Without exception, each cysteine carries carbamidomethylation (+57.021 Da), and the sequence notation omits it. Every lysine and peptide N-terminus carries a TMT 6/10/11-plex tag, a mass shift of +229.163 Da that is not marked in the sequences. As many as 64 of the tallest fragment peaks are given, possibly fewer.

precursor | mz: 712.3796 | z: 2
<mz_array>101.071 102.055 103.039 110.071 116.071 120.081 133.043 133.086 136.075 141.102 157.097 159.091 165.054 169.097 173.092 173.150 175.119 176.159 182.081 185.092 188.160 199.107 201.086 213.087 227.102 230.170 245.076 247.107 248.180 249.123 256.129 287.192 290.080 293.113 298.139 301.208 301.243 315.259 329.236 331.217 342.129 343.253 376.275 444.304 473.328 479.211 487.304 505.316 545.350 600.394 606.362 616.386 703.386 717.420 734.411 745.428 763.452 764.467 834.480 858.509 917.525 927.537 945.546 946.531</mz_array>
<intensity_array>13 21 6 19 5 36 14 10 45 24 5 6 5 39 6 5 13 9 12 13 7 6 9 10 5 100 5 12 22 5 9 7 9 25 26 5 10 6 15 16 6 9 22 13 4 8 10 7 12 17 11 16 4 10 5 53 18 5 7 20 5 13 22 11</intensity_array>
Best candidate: TITAELSPAEY
P(correct): 99%
PTMs: only the fixed ones
Elemental formula: C61[13C]4H103N12[15N]O22
Monoisotopic mass: 1422.7445 Da
Precursor mass error: +0.1 ppm
Cleavages seen: 8 of 10
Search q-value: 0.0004
Protein match: Secretoglobin family 2A member 2 (F6RVI6)
Position in protein: 72-82
Observed mass: 1422.745 Da
Peptide ends: one end was not made by the enzyme
Stretches of unproven order: P8-E10
Ions assigned: {"immonium E": 102.055, "immonium Y": 136.075, "y1": 182.081, "intact tag": 230.170, "int(SPA)": 256.129, "y2-H2O": 293.113, "int(PAE)": 298.139, "b1": 331.217, "b2": 444.304, "y4": 479.211, "b3": 545.350, "b4": 616.386, "b5": 745.428, "b6": 858.509, "b7-H2O": 927.537, "b7": 945.546}

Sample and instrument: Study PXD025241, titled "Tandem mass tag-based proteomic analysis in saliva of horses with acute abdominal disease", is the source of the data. Organism: Equus caballus. Recorded for this sample: material: saliva; mixed conditions: acute abdominal disease and healthy horses with pooled internal standard. The protease here was trypsin. Which instrument? Q Exactive Plus.